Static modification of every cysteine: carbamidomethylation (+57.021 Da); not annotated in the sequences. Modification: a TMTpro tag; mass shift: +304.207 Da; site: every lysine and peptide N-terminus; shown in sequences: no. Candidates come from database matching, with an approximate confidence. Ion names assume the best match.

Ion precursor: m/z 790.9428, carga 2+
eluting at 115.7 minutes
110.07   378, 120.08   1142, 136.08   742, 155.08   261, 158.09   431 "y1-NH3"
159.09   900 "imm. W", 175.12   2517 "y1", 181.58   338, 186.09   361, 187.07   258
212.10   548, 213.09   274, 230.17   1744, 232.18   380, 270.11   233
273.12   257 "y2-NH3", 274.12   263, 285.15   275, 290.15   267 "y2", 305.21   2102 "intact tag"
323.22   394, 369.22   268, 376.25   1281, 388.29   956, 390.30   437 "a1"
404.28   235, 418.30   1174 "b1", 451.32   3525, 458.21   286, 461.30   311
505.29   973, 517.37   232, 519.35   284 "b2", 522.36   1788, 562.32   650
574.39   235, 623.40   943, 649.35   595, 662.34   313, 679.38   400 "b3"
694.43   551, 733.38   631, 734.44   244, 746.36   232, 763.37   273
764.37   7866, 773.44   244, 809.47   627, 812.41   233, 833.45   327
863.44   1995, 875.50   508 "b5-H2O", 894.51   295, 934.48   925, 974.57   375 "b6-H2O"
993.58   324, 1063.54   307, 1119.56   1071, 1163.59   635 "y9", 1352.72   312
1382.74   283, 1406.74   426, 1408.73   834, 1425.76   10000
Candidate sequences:
1) LTCLTVWLDR - probable
Modifications: only the fixed ones
Elemental formula: C65[13C]7H118N16[15N]2O19S
Calculated monoisotopic mass: 1579.8717 Da
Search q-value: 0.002
Species: Mus musculus
Neutral mass: 1579.871 Da
Residues whose order the peaks leave open: L4-L8

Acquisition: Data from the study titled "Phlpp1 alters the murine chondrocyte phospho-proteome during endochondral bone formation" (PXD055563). Material from Mus musculus was analysed. Experimental condition: material: chondrocytes; extract: total protein (unenriched); fraction: 07. Cleaved with trypsin. Instrument used: Orbitrap Fusion Lumos.